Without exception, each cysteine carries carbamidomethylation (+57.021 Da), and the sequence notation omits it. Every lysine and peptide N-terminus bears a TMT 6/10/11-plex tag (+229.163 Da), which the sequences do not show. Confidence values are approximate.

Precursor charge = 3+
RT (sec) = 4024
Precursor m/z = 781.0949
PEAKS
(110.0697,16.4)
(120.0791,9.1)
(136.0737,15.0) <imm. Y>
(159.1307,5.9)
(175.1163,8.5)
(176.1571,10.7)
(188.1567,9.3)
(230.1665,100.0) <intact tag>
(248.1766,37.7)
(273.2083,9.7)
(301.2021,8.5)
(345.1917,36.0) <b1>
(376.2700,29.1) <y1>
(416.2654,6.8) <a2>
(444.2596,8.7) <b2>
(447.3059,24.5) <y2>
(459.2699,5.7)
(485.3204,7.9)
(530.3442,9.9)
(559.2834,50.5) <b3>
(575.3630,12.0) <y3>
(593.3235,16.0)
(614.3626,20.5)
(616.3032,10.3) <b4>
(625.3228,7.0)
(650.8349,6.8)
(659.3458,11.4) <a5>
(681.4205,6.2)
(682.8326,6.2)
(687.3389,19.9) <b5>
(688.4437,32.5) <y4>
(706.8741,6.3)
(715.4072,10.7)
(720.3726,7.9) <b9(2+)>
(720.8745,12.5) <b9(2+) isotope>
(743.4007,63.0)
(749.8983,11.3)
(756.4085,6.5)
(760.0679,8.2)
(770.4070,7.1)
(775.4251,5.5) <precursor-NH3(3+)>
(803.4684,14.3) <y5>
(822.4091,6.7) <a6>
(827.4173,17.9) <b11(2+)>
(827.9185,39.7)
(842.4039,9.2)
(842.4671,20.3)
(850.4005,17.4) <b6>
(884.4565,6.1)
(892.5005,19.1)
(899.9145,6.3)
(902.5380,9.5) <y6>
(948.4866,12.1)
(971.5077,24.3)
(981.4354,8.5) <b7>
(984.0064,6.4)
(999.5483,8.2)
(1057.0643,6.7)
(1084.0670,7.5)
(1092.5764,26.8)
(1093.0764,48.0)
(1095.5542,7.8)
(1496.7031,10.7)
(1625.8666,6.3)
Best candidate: DVDGAYMTKVDLQAK - 0.99
Elemental formula: C95[13C]12H176N21[15N]3O31S | Calculated monoisotopic mass: 2340.2968 Da | Matched intensity: 44% | Cleavages seen: 13 of 14 | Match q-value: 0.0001 | Protein match: Keratin, type II cytoskeletal 1 (KRT1, P04264) | Observed mass: 2340.263 Da | Stretches of unproven order: T8-K9

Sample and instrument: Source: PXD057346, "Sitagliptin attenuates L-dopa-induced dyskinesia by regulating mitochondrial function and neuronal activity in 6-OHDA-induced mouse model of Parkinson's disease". Species: Mus musculus. Experimental condition: run type: fraction series; material: striatum; mixed conditions: vehicle + L-dopa and sitagliptin + L-dopa; fraction: fraction 01. Proteins were subjected to digestion with trypsin. Note that the data were acquired on Orbitrap Exploris 240 with HCD fragmentation.